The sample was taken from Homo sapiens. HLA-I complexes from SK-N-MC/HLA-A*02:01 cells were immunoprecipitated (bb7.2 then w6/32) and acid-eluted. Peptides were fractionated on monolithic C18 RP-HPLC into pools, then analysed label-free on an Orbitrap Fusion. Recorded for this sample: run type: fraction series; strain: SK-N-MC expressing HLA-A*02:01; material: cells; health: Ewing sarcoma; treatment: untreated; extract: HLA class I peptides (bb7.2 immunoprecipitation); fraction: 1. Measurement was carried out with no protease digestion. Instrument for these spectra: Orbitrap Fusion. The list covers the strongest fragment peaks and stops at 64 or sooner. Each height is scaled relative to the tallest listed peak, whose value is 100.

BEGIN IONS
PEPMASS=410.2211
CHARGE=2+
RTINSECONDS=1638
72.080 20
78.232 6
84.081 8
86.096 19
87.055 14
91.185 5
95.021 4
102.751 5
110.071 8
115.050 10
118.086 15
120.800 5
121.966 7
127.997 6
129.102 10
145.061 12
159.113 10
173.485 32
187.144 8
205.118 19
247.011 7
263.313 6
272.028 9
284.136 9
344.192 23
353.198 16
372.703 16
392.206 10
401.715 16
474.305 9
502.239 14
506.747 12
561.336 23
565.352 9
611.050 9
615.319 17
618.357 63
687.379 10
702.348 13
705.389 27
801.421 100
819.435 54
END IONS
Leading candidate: GGSGSRISV
Assignment confidence: very high, 99%
Competing matches: none
Precursor mass error: +3.7 ppm; Backbone bonds with an ion: 7 of 8; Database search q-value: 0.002; Taxon: Homo sapiens
Fragment assignments: {"y1": 118.086, "y2": 205.118, "y4": 474.305, "y5": 561.336, "y6": 618.357, "y7": 705.389, "y7²⁺": 353.198, "b2": 115.050, "b6": 502.239, "b7": 615.319, "b8": 702.348, "y7-H2O": 687.379, "y7-H2O²⁺": 344.192, "y8-H2O²⁺": 372.703, "a2": 87.055, "precursor": 819.435, "int. GS": 145.061, "imm(V)": 72.080, "imm(L/I)": 86.096}